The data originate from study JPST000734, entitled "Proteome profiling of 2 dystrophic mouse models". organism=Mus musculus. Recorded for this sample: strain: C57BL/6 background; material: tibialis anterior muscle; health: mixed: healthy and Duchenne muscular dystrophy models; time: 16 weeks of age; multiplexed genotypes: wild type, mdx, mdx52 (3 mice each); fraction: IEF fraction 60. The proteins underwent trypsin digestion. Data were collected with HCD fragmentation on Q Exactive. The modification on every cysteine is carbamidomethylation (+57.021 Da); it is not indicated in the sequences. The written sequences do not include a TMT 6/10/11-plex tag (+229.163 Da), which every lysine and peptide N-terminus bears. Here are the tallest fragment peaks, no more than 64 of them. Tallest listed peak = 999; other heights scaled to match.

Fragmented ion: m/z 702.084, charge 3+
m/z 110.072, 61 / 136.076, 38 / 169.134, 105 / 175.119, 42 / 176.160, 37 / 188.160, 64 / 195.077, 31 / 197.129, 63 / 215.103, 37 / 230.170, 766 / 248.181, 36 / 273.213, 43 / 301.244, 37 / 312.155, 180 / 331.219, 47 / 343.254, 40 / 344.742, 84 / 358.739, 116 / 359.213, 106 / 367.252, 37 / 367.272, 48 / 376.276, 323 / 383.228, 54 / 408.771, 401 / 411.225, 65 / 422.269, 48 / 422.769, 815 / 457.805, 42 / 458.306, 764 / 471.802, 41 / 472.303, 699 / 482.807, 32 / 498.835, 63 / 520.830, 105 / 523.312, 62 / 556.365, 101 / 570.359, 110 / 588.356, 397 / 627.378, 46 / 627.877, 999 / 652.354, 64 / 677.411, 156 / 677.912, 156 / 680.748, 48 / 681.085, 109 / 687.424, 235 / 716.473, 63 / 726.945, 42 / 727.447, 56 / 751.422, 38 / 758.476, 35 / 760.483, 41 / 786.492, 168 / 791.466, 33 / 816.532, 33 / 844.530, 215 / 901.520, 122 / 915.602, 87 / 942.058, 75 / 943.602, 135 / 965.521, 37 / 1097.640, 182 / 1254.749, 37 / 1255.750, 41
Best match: EKQVPVDVVEM(+15.99)K (99%)
Modifications: oxidation on M11 | Calculated monoisotopic mass: 2103.2218 Da | Backbone bonds with an ion: 11 of 11 | Protein match: Eukaryotic translation initiation factor 3 subunit B (Eif3b, Q8JZQ9) | Organism: Mus musculus | Measured neutral mass: 2103.230 Da
Fragment assignments: internal-VP-CO (169.134) | internal-VP (197.129) | internal-VD (215.103) | cleaved tag (230.170) | internal-PVD (312.155) | a1 (331.219) | b2(2+) (358.739) | b1 (359.213) | y1 (376.276) | internal-VPVD (411.225) | b3(2+) (422.769) | b4(2+) (472.303) | b5(2+) (520.830) | y2 (523.312) | b6(2+) (570.359) | y3-CH4SO (588.356) | b7(2+) (627.877) | y3 (652.354) | b8(2+) (677.411) | b8(2+) 13C (677.912) | p-CH4SO(3+) (680.748) | p-CH4SO(3+) 13C (681.085) | y4-CH4SO (687.424) | b2 (716.473) | b9(2+) (726.945) | b9(2+) 13C (727.447) | y4 (751.422) | y5-CH4SO (786.492) | b10(2+) (791.466) | a3 (816.532) | b3 (844.530) | y6-CH4SO (901.520) | a4 (915.602) | b4 (943.602) | y6 (965.521) | y8-CH4SO (1097.640) | b7 (1254.749) | b7 13C (1255.750)